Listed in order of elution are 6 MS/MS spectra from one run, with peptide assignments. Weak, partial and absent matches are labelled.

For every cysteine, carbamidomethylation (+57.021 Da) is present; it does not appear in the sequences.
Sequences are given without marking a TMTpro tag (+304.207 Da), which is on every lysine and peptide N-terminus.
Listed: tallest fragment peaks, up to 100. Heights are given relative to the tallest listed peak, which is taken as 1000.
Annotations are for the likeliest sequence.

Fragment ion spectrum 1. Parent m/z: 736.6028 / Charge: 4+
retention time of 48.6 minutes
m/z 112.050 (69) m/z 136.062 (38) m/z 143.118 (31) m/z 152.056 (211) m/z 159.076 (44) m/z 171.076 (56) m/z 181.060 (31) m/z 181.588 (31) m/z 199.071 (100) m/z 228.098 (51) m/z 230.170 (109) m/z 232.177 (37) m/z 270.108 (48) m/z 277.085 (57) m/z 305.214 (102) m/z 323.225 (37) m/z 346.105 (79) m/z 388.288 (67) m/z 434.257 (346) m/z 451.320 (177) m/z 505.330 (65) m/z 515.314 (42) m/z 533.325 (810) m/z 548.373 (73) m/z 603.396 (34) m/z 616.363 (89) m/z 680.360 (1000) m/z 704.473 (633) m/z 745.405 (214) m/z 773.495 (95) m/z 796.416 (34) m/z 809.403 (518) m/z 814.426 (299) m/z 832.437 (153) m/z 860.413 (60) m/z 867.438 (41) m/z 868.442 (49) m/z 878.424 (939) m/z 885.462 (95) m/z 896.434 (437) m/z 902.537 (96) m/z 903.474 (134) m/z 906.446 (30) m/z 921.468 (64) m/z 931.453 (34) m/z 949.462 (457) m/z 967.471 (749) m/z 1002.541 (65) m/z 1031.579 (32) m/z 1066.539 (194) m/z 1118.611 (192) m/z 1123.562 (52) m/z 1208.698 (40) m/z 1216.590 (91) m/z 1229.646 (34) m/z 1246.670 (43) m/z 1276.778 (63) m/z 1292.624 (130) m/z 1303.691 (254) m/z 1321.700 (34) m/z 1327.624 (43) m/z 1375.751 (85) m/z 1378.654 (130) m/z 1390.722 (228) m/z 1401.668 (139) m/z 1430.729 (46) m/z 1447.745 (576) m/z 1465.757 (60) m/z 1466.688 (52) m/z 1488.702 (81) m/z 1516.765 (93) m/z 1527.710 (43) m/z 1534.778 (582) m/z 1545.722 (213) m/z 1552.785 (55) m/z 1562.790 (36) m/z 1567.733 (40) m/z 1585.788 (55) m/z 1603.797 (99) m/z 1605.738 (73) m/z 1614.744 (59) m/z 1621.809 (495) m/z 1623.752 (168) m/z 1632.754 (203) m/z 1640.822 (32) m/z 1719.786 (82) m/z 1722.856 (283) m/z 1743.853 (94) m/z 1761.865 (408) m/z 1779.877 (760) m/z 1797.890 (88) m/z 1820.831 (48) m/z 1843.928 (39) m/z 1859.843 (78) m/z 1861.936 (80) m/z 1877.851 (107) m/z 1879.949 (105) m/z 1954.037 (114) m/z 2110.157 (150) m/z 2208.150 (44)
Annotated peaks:
mz,ion
680.360,b3
878.424,b5-H2O
533.325,b2
1779.877,y15-H3PO4
967.471,b6
704.473,y3
1534.778,y12-H3PO4
1447.745,y11-H3PO4
809.403,b4
1621.809,y13-H3PO4
949.462,b6-H2O
896.434,b5
434.257,b1
1722.856,y14-H3PO4
1303.691,y9-H3PO4
1390.722,y10-H3PO4
745.405,b4-CH4SO
1545.722,y11
1632.754,y12
1066.539,b7
1118.611,y7-H3PO4
451.320,y1
832.437,b5-CH4SO
1401.668,y9
903.474,b6-CH4SO
1877.851,y15
305.214,intact tag
902.537,y5-H3PO4
773.495,y4-H3PO4
1216.590,y7
616.363,b3-CH4SO
1719.786,y13
1488.702,y10
1859.843,y15-H2O
1002.541,b7-CH4SO
505.330,a2
1614.744,y12-H2O
277.085,int. M(+15.99)E
1123.562,b8
868.442,a5
1820.831,y14
159.076,int. SA
1327.624,y8-NH3
1527.710,y11-H2O
1246.670,y8-H3PO4
515.314,b2-H2O
1031.579,y6-H3PO4
Call: EVM(+15.99)ESAVGTSSGSGQSEES(+79.97)PRK - 98%
Modifications: oxidation on M3 and phosphorylation on S19
Mass error: -0.2 ppm
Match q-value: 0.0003

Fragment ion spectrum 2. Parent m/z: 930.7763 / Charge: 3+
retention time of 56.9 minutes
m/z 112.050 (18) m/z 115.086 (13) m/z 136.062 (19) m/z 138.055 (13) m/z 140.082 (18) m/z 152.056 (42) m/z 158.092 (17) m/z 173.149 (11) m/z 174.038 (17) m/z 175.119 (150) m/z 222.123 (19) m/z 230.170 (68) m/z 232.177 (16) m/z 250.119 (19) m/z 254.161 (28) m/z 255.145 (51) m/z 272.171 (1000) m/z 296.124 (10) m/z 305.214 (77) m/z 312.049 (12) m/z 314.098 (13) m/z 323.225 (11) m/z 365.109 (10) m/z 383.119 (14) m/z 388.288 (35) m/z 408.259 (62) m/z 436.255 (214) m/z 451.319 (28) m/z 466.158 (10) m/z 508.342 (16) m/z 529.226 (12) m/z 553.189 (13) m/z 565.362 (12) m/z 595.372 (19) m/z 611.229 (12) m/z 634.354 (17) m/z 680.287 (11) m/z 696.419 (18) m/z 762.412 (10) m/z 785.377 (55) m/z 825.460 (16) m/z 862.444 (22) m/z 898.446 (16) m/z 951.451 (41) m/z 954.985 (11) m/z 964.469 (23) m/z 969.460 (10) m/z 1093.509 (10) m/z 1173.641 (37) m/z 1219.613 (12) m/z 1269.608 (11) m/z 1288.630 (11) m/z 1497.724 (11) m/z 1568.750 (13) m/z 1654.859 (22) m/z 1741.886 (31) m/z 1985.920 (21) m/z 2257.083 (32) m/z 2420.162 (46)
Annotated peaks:
mz,ion
272.171,y2
436.255,b1
175.119,y1
305.214,intact tag
408.259,a1
785.377,y7
255.145,y2-NH3
951.451,y9-H2O
2257.083,b15-H2O
254.161,y2-H2O
964.469,b6
862.444,b10-H3PO4^2+
1654.859,b9
158.092,y1-NH3
634.354,b3
1568.750,y11
529.226,int. PTQSD
1093.509,b7
969.460,y9
762.412,b4
Call: MPTQSDEEKS(+79.97)PSPTAEDPR - 85% or MPTQSDEEKSPS(+79.97)PTAEDPR - 15%
Modifications: phosphorylation on S10
Mass error: -0.2 ppm

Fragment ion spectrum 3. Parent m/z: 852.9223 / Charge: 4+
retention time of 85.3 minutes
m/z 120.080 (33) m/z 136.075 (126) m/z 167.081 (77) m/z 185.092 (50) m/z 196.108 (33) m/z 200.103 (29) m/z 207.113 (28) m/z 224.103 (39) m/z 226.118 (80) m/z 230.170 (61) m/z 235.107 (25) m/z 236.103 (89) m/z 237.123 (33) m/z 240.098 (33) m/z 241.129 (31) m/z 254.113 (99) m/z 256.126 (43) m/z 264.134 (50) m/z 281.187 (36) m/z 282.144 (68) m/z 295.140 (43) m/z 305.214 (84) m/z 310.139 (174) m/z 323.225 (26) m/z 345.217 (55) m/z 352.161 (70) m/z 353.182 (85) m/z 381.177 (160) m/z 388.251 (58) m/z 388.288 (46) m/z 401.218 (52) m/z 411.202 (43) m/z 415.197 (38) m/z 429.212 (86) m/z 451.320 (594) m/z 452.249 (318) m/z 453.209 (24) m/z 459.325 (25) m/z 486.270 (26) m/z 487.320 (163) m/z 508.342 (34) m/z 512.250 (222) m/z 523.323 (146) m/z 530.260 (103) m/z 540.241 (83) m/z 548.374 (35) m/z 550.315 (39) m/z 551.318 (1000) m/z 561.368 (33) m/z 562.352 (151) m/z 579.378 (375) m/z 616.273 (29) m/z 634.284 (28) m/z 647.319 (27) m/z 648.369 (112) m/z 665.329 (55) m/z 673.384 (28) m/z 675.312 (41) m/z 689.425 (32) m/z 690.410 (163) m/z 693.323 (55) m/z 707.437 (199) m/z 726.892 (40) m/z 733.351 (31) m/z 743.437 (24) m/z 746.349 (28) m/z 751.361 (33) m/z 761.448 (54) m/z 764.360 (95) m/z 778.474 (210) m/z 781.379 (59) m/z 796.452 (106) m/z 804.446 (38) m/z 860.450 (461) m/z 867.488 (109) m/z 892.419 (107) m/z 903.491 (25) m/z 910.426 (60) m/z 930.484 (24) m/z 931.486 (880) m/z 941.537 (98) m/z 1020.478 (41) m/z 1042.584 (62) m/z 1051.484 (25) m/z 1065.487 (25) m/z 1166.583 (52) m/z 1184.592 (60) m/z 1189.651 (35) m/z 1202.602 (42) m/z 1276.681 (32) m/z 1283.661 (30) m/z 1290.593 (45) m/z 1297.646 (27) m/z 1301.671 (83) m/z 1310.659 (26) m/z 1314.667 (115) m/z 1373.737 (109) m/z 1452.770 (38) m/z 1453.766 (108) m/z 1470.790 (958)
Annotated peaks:
mz,ion
551.318,b2
1470.790,y10
931.486,b6
451.320,y1
860.450,b5
579.378,y2
452.249,b1
778.474,y4
707.437,y3
310.139,int. PPD
690.410,y3-NH3
487.320,b2-CH4SO
381.177,int. PPDA
562.352,y2-NH3
523.323,a2
136.075,immonium Y
648.369,b3
1373.737,y9
867.488,b6-CH4SO
1453.766,y10-NH3
796.452,b5-CH4SO
530.260,int. PPSFT
941.537,y5
429.212,int. PPSF
305.214,intact tag
1301.671,b10
226.118,int. PQ
167.081,int. PS-H2O
282.144,int. PPS
1042.584,y6
1184.592,b9-H2O
693.323,int. PPSFTY
761.448,y4-NH3
264.134,int. PPS-H2O
185.092,int. PS
1202.602,b9
726.892,y10-H2O^2+
1452.770,y10-H2O
1189.651,y7
120.080,immonium F
561.368,y2-H2O
689.425,y3-H2O
1276.681,y8
1283.661,b10-H2O
200.103,int. AQ
207.113,int. SF-CO
235.107,int. SF
903.491,a6
Call: M(+15.99)VPPDAPSSVSTGS(+79.97)PQPPSFTYAQQK - 70% or M(+15.99)VPPDAPSSVS(+79.97)TGSPQPPSFTYAQQK - 15% or M(+15.99)VPPDAPSSVST(+79.97)GSPQPPSFTYAQQK - 10%

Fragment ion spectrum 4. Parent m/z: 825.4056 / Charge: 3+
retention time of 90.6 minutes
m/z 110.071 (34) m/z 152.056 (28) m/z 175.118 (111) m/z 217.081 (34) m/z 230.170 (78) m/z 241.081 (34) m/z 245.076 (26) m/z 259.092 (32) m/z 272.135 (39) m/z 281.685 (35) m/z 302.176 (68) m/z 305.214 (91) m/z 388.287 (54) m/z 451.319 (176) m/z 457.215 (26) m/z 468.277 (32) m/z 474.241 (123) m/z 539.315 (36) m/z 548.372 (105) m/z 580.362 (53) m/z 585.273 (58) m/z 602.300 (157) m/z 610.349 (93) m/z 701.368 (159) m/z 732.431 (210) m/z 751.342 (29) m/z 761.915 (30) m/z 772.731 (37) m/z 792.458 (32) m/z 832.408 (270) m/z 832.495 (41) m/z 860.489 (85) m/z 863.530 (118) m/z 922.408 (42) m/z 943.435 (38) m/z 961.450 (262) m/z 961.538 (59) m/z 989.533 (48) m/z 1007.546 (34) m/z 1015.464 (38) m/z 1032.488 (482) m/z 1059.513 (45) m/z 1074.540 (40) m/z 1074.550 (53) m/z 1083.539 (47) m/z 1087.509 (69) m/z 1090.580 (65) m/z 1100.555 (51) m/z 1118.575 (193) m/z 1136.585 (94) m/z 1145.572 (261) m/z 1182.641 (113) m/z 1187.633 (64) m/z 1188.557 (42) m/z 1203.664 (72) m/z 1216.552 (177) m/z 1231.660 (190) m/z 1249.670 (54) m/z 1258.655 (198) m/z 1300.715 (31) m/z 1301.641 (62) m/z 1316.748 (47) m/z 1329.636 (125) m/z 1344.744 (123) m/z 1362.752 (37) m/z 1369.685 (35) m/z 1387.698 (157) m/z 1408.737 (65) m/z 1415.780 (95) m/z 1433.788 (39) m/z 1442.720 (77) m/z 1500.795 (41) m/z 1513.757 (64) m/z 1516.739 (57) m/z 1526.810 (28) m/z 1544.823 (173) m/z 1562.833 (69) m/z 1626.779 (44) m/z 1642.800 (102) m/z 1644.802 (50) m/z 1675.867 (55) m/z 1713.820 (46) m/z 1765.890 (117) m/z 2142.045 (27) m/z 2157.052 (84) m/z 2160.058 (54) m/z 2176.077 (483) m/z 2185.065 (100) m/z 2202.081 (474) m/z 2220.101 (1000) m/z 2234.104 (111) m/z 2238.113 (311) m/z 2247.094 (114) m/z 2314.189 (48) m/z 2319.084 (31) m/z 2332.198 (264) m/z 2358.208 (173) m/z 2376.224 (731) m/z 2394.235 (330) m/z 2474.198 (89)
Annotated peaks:
mz,ion
1032.488,y9
832.408,y7
961.450,y8
1145.572,y10
732.431,b4-H3PO4
1258.655,y11
1118.575,b7-H3PO4
1231.660,b8-H3PO4
1216.552,b7
1544.823,b11-H3PO4
701.368,y6
602.300,y5
1387.698,y12
1329.636,b8
474.241,y4
1344.744,b9-H3PO4
175.118,y1
1642.800,b11
1415.780,b10-H3PO4
305.214,intact tag
2474.198,precursor
860.489,b5-H3PO4
1442.720,b9
1087.509,b6
1513.757,b10
1301.641,a8
585.273,y5-NH3
1516.739,y13
1675.867,b12-H3PO4
1644.802,y14
989.533,b6-H3PO4
1713.820,y15-H3PO4
1059.513,a6
1626.779,y14-H2O
1188.557,a7
272.135,y2-NH3
943.435,y8-H2O
1015.464,y9-NH3
1369.685,y12-H2O
281.685,b2^2+
241.081,int. EE-H2O
259.092,int. EE
457.215,y4-NH3
Call: TRTS(+79.97)QEELLAEMVQGQNR - 85% or TRT(+79.97)SQEELLAEMVQGQNR - 10%
Modifications: phosphorylation on S4
Mass error: -0.3 ppm

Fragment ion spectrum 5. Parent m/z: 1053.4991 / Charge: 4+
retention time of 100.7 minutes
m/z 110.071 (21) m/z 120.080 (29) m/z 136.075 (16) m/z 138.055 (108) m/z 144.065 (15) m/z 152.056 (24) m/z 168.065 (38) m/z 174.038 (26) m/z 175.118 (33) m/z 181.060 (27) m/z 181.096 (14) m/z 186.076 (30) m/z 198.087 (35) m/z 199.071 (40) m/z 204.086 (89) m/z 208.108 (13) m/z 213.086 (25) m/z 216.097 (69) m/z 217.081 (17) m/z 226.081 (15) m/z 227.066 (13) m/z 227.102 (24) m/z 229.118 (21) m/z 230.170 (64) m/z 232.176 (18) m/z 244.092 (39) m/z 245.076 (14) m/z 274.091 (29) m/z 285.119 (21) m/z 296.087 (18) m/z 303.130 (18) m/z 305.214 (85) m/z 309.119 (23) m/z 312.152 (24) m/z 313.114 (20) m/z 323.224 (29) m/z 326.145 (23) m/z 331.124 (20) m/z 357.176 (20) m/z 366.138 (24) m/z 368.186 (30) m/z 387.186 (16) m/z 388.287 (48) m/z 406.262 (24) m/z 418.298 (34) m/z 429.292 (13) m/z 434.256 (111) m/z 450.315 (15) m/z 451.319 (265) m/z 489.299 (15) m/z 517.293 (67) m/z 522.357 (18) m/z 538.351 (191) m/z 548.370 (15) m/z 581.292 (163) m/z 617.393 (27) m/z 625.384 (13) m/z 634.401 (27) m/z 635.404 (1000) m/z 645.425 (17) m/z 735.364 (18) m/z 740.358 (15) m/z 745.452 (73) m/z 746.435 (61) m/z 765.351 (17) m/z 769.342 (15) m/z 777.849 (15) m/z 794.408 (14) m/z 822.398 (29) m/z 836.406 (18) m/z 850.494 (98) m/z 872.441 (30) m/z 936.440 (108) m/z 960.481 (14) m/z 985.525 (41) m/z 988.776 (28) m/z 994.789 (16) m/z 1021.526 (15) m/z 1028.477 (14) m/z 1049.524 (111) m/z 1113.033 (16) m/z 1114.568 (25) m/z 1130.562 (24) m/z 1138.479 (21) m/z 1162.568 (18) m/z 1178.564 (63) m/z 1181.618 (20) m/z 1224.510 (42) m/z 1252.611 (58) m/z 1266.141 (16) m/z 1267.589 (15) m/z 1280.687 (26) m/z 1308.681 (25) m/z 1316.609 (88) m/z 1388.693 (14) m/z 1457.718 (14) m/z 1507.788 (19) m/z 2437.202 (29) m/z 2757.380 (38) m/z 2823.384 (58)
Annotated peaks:
mz,ion
635.404,y3
451.319,y1
538.351,y2
581.292,b2
1049.524,b7
434.256,b1
936.440,b6
850.494,y5
305.214,intact tag
745.452,y4-H2O
216.097,int. QS
517.293,b2-CH4SO
1178.564,b8
746.435,y4-NH3
985.525,b7-CH4SO
244.092,int. DQ
198.087,int. QS-H2O
872.441,b6-CH4SO
822.398,b5
617.393,y3-H2O
1308.681,y9
1114.568,b8-CH4SO
227.102,int. PE
406.262,a1
229.118,int. EV
285.119,int. SQS-H2O
331.124,int. DQS
313.114,int. DQS-H2O
357.176,int. NIE
303.130,int. SQS
735.364,b4
387.186,int. SALD
1021.526,a7
740.358,int. PEVEER
1267.589,b20-H3PO4^2+
794.408,a5
Call: EM(+15.99)PGSNIES(+79.97)S(+79.97)PEVEERPAVLSALDQSQSQPSK - 65% or EM(+15.99)PGSNIESS(+79.97)PEVEERPAVLS(+79.97)ALDQSQSQPSK - 15% or other - 20%

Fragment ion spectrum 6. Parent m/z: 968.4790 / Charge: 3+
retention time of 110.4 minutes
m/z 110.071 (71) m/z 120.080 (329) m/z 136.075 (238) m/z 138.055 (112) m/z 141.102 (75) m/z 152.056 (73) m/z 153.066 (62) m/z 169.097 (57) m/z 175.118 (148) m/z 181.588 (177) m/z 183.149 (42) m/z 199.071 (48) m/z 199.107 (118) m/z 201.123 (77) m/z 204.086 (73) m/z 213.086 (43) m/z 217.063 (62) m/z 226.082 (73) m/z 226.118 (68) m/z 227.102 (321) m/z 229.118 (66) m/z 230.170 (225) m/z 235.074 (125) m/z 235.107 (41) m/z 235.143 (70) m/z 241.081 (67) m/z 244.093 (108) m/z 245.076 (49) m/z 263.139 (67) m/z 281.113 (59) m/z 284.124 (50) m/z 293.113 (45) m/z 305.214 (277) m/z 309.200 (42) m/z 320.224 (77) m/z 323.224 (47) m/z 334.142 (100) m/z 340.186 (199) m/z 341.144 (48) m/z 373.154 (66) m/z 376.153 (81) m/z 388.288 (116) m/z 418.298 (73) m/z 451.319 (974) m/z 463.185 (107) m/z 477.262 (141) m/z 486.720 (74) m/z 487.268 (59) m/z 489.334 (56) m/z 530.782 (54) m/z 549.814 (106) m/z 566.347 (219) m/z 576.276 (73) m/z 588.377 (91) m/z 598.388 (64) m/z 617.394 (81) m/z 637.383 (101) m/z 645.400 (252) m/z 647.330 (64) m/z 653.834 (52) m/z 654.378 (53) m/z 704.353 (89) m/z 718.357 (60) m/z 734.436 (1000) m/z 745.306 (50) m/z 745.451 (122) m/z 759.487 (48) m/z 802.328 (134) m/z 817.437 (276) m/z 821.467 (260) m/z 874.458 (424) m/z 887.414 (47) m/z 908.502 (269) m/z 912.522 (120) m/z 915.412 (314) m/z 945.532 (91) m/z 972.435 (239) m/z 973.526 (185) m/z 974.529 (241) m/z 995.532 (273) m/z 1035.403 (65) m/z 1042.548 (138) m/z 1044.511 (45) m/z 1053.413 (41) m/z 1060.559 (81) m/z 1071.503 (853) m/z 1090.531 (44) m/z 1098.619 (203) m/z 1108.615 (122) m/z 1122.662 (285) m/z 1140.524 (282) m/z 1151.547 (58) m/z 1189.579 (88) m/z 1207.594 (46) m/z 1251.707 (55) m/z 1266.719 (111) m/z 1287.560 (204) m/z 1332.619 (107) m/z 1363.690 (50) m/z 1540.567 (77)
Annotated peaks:
mz,ion
734.436,y4
451.319,y1
1071.503,b8
874.458,b7-H3PO4
915.412,b6
1140.524,b9-H2O
305.214,intact tag
817.437,b6-H3PO4
995.532,y7
908.502,y6
821.467,y5
972.435,b7
136.075,immonium Y
566.347,y2
1287.560,b10-H2O
973.526,b8-H3PO4
1042.548,y17-H2O^2+
802.328,b5
235.074,int. SM(+15.99)
1108.615,y8
463.185,int. SM(+15.99)VE
637.383,y3
334.142,int. VSM(+15.99)
704.353,b5-H3PO4
1060.559,b9-H3PO4
376.153,int. M(+15.99)VE
201.123,int. LS
141.102,int. PA-CO
235.143,int. YV-CO
263.139,int. YV
229.118,int. VE
647.330,b4-H3PO4
217.063,int. SM(+15.99)-H2O
169.097,int. PA
745.306,b4
284.124,int. PAD
887.414,a6
1207.594,b10-H3PO4
293.113,int. EY
Call: SES(+79.97)GGLGVSM(+15.99)VEYVLSSSPADK - 70% or S(+79.97)ESGGLGVSM(+15.99)VEYVLSSSPADK - 30%

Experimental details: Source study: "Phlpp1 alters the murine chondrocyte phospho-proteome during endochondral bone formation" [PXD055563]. Sample species: Mus musculus. Digestion protease: trypsin. The data come from Orbitrap Fusion Lumos.